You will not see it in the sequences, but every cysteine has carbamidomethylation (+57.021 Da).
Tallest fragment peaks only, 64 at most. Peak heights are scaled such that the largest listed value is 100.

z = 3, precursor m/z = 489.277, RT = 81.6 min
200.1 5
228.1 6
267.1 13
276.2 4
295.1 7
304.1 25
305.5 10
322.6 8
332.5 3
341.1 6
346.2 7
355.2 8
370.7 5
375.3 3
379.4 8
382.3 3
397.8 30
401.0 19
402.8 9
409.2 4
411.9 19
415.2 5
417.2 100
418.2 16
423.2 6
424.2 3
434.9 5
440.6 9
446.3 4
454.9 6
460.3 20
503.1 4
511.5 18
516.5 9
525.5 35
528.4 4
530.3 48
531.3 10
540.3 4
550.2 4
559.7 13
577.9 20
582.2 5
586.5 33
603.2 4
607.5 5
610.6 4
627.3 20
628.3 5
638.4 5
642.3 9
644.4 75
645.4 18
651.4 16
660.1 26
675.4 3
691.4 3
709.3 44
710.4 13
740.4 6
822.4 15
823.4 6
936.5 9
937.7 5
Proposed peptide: FFKAGSALNLIRE
Assignment confidence: secure
Formula: C68H108N18O18; Theoretical neutral mass: 1464.8089 Da; Matched intensity: 68%; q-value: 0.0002; Protein: Aconitase-ribosomal protein bL21m fusion protein (aco2, Q9P7D4); Protein positions: 778-790; Residues the ladder does not order: A4-G5, R12-E13
Annotation: y3 417.2, y5 644.4, y4 530.3, b7 709.3, b10^2 525.5, y11^2 586.5, y12^2 or b12^2 660.1, y2 304.1, y5-NH3 627.3, b8^2 411.9, y5 13C 645.4, y3 13C 418.2, b8 822.4, b7 13C 710.4, y4 13C 531.3, y12^3 or b12^3 440.6, b8-H2O^2 402.8, b9 936.5, b7^2 355.2, y6^2 379.4, y5^2 322.6, b2 295.1, b8 13C 823.4, y6-NH3 740.4, b3 423.2, b6 638.4, b9 13C 937.7, y5-NH3 13C 628.3, b5^2 276.2, b7-H2O 691.4

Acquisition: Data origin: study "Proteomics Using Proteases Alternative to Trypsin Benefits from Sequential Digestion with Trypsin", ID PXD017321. This one is from Schizosaccharomyces pombe OY26. Recorded for this sample: strain: oy26; material: whole cell lysate; extract: in-gel digest with GluC. The proteins were cleaved with Glu-C. Instrument: LTQ Orbitrap Elite (fragmentation by CID). The fragment scans are low resolution (about ±0.5 m/z).